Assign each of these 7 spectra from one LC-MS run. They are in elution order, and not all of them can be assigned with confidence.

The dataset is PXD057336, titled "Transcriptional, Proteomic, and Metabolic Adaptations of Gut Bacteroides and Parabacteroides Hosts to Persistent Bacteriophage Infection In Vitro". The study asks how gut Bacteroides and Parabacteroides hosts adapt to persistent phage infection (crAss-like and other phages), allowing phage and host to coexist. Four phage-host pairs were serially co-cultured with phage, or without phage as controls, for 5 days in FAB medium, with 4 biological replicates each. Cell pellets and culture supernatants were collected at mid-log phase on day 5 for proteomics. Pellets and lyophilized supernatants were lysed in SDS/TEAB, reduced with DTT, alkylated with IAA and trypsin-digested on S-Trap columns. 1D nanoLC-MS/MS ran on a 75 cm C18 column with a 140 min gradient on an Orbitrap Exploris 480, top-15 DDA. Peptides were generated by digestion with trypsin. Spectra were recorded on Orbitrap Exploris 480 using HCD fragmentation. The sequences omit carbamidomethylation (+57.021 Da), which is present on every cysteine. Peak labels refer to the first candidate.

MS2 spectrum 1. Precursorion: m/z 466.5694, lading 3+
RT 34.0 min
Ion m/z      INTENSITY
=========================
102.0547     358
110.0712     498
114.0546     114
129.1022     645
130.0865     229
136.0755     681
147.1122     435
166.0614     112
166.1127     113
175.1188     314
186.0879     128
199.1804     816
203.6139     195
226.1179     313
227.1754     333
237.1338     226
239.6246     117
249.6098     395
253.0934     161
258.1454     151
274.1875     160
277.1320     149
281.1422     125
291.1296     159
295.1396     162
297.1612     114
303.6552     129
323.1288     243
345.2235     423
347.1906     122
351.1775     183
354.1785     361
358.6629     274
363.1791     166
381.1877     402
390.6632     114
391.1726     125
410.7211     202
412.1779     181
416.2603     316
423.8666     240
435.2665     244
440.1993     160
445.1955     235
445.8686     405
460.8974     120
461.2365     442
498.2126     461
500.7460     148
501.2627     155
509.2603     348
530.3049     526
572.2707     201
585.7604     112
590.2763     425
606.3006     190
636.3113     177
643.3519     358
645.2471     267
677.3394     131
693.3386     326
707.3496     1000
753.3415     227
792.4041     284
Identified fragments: 530.3049: y(5), 110.0712: imm H, 345.2235: y(3), 381.1877: b(3), 509.2603: y(9)++, 693.3386: y(6), 416.2603: y(4), 175.1188: y(1), 226.1179: b(2)-H2O, 792.4041: y(7), 606.3006: b(5), 363.1791: b(3)-H2O, 295.1396: b(5)-NH3++, 274.1875: y(2), 500.7460: y(9)-NH3++, 303.6552: b(5)++, 460.8974: precursor-NH3+++, 239.6246: b(4)++, 114.0546: b(2)-NH3++
Best candidate: KDHPQVM(diox)NAAVR (prob. 0.90)

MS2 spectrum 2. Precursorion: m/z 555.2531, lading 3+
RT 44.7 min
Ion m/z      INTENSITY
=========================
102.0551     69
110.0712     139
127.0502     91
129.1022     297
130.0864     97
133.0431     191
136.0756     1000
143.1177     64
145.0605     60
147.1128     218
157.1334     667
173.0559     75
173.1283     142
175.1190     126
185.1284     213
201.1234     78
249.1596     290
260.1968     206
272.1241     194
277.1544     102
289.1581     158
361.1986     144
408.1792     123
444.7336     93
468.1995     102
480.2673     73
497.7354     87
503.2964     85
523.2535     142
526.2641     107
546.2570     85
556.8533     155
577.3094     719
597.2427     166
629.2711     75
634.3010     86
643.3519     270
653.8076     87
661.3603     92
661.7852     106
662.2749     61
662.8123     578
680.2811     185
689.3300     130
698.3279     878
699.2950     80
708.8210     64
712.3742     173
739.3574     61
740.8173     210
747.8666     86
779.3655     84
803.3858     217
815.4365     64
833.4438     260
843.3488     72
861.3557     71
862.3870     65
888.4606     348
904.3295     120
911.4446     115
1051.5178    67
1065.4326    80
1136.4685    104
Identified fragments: 136.0756: imm Y, 643.3519: y(7), 803.3858: y(8), 133.0431: imm C(cam), 680.2811: b(6)-H2O, 597.2427: b(5), 110.0712: imm H, 175.1190: y(1), 468.1995: b(4), 503.2964: y(5), 843.3488: b(7)-H2O, 861.3557: b(7), 102.0551: imm E
Best candidate: HGCLETYCS(-h2o)ATGVAR (prob. 0.35); something unlisted (prob. 0.65)

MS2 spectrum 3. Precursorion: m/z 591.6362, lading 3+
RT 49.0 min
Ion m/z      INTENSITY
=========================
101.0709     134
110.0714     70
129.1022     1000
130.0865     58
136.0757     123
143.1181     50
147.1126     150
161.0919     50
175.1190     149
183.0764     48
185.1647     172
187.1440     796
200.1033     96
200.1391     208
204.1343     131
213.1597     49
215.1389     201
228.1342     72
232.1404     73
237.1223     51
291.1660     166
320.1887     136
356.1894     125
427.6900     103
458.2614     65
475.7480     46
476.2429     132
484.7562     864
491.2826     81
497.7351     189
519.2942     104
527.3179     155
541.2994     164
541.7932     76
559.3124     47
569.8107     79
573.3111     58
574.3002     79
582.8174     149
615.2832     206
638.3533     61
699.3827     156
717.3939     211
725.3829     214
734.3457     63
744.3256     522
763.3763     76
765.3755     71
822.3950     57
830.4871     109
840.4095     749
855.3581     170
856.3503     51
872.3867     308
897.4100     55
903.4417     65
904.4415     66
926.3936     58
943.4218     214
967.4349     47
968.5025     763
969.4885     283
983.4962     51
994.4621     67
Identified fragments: 744.3256: y(7), 872.3867: y(8), 943.4218: y(9), 717.3939: b(6), 200.1391: a(2), 615.2832: y(6), 855.3581: y(8)-NH3, 699.3827: b(6)-H2O, 175.1190: y(1), 101.0709: imm Q, 136.0757: imm Y, 519.2942: b(4), 427.6900: y(8)-H2O++, 232.1404: y(2), 228.1342: b(2), 926.3936: y(9)-NH3
Best candidate: NIKYPTIAQEN(-nh3)GTQGR (prob. 0.45); NIKYPTIAQENGTQ(-nh3)GR (prob. 0.30); something unlisted (prob. 0.25)
The doubt is over which residue is modified.

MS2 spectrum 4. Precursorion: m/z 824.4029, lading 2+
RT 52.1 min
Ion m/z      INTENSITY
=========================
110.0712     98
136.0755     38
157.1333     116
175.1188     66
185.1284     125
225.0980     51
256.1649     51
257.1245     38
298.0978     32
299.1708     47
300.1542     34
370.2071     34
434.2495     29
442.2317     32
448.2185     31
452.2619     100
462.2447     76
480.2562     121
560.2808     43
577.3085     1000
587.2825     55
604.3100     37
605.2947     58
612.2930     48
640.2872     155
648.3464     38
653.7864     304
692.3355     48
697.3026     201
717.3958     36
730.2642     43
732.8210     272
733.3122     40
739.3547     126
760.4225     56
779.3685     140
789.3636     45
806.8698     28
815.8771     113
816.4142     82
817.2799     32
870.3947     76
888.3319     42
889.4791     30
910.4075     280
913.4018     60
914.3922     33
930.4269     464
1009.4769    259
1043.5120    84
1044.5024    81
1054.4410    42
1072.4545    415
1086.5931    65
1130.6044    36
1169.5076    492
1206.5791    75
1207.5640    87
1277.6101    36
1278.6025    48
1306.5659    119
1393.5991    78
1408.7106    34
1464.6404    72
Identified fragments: 930.4269: y(8), 185.1284: b(2), 157.1333: a(2), 815.8771: precursor-NH3++, 1043.5120: y(9), 1206.5791: y(10), 913.4018: y(8)-NH3, 605.2947: b(6), 587.2825: b(6)-H2O, 1278.6025: y(11) iso1, 136.0755: imm Y, 1277.6101: y(11), 300.1542: b(3), 442.2317: b(5)
Best candidate: LAN(deam)AAYIPQNDNTNK (prob. 0.55); LANAAYIPQNDNTNK isolated at M+1 (prob. 0.05); something unlisted (prob. 0.40)
Deamidation and a 13C precursor both add about 1 Da.

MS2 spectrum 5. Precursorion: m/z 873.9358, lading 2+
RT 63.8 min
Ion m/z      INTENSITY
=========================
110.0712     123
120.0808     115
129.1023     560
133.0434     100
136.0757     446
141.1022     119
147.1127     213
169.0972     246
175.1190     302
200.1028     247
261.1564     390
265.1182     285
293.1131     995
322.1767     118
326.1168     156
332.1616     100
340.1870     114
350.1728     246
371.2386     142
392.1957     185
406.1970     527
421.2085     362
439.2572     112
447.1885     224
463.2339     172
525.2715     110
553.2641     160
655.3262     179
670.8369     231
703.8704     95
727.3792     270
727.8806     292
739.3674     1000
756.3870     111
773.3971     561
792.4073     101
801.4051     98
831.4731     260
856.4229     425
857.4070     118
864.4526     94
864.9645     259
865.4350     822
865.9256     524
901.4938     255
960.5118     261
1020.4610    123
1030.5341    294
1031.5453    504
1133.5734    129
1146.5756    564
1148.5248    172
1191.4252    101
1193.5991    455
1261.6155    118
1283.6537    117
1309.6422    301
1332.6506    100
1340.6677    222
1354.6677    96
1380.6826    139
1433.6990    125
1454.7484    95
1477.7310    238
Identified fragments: 293.1131: b(2), 773.3971: y(7), 129.1023: y(1)-H2O, 406.1970: b(3), 1031.5453: y(9) iso1, 1193.5991: y(10), 136.0757: imm Y, 261.1564: y(2), 421.2085: internal YEK, 1030.5341: y(9), 727.8806: y(12)++ iso1, 265.1182: a(2), 727.3792: y(12)++, 901.4938: y(8), 670.8369: y(11)++, 1340.6677: y(11), 147.1127: y(1), 392.1957: y(3), 463.2339: y(4), 553.2641: b(4), 120.0808: imm F, 525.2715: a(4), 1354.6677: b(11)
Best candidate: YELFYEKPNVAMNK isolated at M+1 (prob. 0.99)

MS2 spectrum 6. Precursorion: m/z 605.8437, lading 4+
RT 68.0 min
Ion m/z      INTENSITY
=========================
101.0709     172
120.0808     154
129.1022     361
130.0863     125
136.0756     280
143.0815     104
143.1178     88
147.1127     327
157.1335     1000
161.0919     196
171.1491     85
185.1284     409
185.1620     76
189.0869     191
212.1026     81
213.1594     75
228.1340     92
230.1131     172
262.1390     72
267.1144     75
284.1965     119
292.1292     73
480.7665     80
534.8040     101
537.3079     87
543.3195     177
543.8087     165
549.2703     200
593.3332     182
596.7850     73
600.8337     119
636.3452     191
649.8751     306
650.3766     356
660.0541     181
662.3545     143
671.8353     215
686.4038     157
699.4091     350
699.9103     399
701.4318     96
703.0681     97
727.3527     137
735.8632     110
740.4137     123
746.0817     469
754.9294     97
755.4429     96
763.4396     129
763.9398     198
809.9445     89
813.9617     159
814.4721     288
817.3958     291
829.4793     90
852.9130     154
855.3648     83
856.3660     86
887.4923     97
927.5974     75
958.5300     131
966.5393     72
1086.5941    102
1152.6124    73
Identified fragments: 157.1335: a(2), 746.0817: y(21)+++, 185.1284: b(2), 129.1022: y(1)-H2O, 147.1127: y(1), 636.3452: y(13)++, 660.0541: y(19)+++, 543.3195: y(11)++, 101.0709: imm Q, 130.0863: y(1)-NH3, 600.8337: y(12)++, 284.1965: internal IVA, 534.8040: y(11)-NH3++, 703.0681: y(20)+++, 228.1340: internal GAV, 829.4793: y(8)
Best candidate: AIEEPLRQIVAN(deam)AGKEGAVVVQK (prob. 0.90)

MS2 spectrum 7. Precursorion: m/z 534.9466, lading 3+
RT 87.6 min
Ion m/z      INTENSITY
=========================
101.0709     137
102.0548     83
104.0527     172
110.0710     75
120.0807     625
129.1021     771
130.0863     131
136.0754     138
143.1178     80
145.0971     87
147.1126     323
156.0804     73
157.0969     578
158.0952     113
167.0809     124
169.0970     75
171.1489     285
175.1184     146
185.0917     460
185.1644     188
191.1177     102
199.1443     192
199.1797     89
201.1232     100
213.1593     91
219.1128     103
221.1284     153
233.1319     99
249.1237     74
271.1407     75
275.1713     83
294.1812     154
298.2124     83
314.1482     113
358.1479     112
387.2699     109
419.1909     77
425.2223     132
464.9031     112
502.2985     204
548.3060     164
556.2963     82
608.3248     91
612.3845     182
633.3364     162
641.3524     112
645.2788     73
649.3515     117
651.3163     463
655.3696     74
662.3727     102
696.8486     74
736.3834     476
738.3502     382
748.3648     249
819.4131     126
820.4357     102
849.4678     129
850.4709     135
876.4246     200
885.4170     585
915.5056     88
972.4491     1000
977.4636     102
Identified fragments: 129.1021: a(2), 157.0969: b(2), 748.3648: y(6), 502.2985: y(4), 876.4246: y(8), 104.0527: imm M, 633.3364: y(5), 175.1184: y(1), 819.4131: y(7), 158.0952: y(1)-NH3, 387.2699: y(3), 977.4636: y(9), 271.1407: b(3)
Best candidate: GVNALGLTGADMDVIR isolated at M+1 (prob. 0.95)